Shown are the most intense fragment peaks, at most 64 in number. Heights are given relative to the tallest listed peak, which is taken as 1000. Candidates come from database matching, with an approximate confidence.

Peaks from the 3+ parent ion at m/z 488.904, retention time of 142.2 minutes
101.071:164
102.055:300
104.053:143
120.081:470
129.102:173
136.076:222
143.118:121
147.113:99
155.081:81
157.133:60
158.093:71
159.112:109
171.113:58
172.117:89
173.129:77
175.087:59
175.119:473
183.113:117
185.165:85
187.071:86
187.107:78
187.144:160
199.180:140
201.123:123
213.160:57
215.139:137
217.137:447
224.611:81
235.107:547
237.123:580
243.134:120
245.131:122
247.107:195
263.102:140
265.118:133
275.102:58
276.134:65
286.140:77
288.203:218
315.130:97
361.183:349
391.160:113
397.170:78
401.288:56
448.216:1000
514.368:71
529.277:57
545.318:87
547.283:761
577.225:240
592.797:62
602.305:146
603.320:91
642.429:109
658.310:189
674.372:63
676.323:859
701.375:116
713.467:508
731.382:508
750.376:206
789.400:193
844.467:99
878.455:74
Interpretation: DFQGEVIEVSGER, probability 99%
Formula: C62H97N17O24
Cleavages seen: 8 of 12
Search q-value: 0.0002
Neutral mass: 1463.690 Da
Order not shown by the fragments: D1-F2, G4-E5, V6-I7, G11-E12
Fragment ions: y1 at 175.119, y3 at 361.183, y4 at 448.216, y4^2+ at 224.611, y5 at 547.283, y6 at 676.323, b2 at 263.102, b3 at 391.160, b5 at 577.225, y1-17 at 158.093, y5-18 at 529.277, y6-18 at 658.310, y11-18^2+ at 592.797, a2 at 235.107, internal VS-28 at 159.112, internal VI-28 at 185.165, internal GE at 187.071, internal VS at 187.107, internal VI at 213.160, internal IE-28 at 215.139, internal IE at 243.134, internal FQ at 276.134, internal GEV at 286.140, internal QGE at 315.130, imm Q at 101.071, imm E at 102.055, imm F at 120.081

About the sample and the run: Recorded for this sample: organism: Synechococcus; treatment: uninfected. Peptides were produced with trypsin as the protease. Instrument used: Q Exactive. Fragmentation used: HCD.